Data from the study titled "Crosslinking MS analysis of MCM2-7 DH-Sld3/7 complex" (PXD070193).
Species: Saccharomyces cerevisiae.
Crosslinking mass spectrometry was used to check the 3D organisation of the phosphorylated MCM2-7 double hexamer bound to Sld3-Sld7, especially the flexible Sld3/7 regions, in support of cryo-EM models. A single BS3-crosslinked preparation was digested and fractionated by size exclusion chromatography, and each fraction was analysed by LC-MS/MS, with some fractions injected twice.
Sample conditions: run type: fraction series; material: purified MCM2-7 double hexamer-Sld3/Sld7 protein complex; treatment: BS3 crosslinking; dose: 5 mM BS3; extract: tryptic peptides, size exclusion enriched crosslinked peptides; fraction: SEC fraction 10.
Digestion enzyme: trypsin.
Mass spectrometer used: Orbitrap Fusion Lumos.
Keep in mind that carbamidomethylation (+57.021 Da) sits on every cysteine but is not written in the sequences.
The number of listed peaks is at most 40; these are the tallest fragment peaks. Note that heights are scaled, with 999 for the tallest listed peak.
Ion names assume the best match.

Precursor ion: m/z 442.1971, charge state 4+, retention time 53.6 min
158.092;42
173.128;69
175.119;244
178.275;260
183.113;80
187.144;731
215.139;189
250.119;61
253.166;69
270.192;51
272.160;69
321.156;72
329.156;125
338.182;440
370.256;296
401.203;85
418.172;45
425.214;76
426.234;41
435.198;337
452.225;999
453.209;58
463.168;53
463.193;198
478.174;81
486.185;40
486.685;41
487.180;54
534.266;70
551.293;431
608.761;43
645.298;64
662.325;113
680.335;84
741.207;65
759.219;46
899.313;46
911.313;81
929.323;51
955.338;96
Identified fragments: 175.12: y1, 338.18: y2, 452.23: y3, 551.29: y4, 680.34: y5, 215.14: b2, 272.16: b3, 401.20: b4, 158.09: y1-NH3, 321.16: y2-NH3, 435.20: y3-NH3, 534.27: y4-NH3, 662.33: y5-H2O, 608.76: y10-H2O 2+, 955.34: b9-H2O, 187.14: a2
Hits: {"TLGEMNSESLEVNYR with an aluminium ion in place of three protons (+23.958 Da) (unlocalised)": "probable"}
From protein: DNA replication licensing factor MCM2 (MCM2, P29469)
Position in protein: 233-247